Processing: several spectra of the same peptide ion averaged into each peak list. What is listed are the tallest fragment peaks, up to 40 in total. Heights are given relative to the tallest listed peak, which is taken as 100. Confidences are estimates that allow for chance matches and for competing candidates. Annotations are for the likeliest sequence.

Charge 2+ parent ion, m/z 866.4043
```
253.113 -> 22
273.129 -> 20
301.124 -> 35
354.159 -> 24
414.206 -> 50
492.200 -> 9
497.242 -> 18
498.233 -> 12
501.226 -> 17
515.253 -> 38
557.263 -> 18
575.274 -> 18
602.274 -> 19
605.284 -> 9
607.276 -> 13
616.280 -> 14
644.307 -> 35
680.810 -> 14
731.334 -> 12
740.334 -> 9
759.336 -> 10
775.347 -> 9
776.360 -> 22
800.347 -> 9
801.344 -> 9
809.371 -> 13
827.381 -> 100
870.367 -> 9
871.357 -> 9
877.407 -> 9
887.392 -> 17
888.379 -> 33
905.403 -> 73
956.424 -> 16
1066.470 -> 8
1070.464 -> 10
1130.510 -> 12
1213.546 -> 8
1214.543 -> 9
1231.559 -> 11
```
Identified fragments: 253.11 y2 +SF, 354.16 y3 +T, 501.23 y4 +F, 602.27 y5 +T, 827.38 y7 +PQ, 956.42 y8 +E, 1070.46 y9 +N, 301.12 b2 +NW, 414.21 b3 +L, 515.25 b4 +T, 776.36 b6 +FN, 905.40 b7 +E, 1130.51 b9 +PQ, 1231.56 b10 +T, 809.37 y7-H2O, 497.24 b4-H2O, 498.23 b4-NH3, 644.31 b5-H2O, 759.34 b6-NH3, 887.39 b7-H2O, 888.38 b7-NH3, 1213.55 b10-H2O, 273.13 a2, 877.41 a7, 492.20 internal TFNE, 575.27 internal PQTFT, 1214.54 b10-H2O isotope
Top candidate: NWLTFNEPQTFTSF
Match confidence: very strong, 99%
Competing matches: none
PTMs: none; Elemental formula: C82H110N18O24; Bond coverage: 10 of 13; Residues the ladder does not order: N1-W2, P8-Q9, S13-F14

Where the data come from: Organism of origin: Zea mays. The data were collected using CID fragmentation.